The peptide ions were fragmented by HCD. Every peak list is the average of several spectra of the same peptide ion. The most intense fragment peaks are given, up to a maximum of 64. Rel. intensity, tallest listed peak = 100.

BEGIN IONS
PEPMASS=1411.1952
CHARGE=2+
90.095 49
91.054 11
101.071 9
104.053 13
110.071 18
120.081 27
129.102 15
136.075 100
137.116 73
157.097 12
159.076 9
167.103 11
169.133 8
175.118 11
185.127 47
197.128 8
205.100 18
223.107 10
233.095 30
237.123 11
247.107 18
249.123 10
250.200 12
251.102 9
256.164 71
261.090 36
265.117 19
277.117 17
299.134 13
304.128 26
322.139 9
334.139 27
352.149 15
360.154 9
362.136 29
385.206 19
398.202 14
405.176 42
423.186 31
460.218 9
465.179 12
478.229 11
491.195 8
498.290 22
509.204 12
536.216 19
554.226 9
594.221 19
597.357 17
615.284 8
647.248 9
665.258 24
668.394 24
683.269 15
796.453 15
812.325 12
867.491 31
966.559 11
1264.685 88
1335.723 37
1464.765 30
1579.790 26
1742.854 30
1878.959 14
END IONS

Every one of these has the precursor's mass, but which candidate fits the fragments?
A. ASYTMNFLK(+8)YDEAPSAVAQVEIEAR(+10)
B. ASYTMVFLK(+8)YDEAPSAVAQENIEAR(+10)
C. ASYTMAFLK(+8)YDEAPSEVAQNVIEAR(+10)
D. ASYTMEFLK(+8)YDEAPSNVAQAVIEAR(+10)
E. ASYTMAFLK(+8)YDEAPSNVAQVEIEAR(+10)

D; ASYTMEFLK(+8)YDEAPSNVAQAVIEAR(+10). Matches (b and y ions) = 8 for A, 8 for B, 9 for C, 20 for D and 8 for E.

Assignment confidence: very strong, 99%
Explained peaks:
mz,ion
101.071,Imm-Q
104.053,Imm-M
120.081,Imm-F
136.075,Imm-Y
159.076,b2
185.127,y1
205.100,int. TM-28
223.107,int. SY-28
233.095,int. TM
237.123,int. YT-28
247.107,int. YT-18
249.123,int. EF-28
250.200,int. LK(+8)
251.102,int. SY
256.164,y2
261.090,int. ME
265.117,int. YT
277.117,int. EF
299.134,int. PSN
304.128,b3-18
322.139,b3
334.139,int. SYT-18
352.149,int. SYT
362.136,int. TME
385.206,y3
398.202,int. PSNV
405.176,b4-18
423.186,b4
498.290,y4
509.204,int. TMEF
536.216,b5-18
554.226,b5
597.357,y5
665.258,b6-18
668.394,y6
683.269,b6
796.453,y7
812.325,b7-18
867.491,y8
966.559,y9
1264.685,y12
1335.723,y13
1464.765,y14
1579.790,y15
1742.854,y16
1878.959,y17